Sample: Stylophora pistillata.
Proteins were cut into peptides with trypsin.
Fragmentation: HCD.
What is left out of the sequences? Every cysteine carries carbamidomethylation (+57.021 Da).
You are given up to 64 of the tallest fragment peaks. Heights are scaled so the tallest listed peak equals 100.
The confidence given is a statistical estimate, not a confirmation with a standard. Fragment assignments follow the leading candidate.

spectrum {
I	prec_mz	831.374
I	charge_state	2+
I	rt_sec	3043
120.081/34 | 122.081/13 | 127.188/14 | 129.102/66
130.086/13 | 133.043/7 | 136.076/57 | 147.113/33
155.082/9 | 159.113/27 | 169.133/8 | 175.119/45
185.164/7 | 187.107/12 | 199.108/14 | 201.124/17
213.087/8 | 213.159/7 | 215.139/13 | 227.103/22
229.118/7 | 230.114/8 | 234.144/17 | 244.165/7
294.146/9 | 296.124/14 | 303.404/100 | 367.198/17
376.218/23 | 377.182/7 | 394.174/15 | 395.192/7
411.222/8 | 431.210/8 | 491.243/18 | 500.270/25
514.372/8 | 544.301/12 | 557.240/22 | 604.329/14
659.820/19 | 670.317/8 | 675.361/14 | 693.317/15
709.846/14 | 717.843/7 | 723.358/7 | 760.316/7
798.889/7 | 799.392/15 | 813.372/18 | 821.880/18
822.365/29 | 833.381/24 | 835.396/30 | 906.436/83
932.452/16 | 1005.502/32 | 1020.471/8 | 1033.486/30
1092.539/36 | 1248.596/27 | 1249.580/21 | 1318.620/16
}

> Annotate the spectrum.
129.102: y1-H2O
130.086: y1-NH3
133.043: Imm-C(cam)
147.113: y1
230.114: AAS internal
234.144: y2
376.218: y4
491.243: y5
604.329: y6
659.820: y13²⁺
675.361: y7
822.365: precursor-H2O²⁺
835.396: y8
906.436: y9
1005.502: y10
1092.539: y11
1318.620: y13

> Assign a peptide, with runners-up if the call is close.
GGGDGPESVACALDAASK
Est. probability: 0.99

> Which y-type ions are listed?
y1, y2, y4, y5, y6, y7, y8, y9, y10, y11 and y13.

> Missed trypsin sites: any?
Zero.

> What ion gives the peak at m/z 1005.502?
Peak m/z 1005.502 -> y10: the last 10 residues (VACALDAASK), charge 1+.

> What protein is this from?
Alpha-protein kinase vwkA (vwkA, A0A2B4RTM6), residues 94 to 111.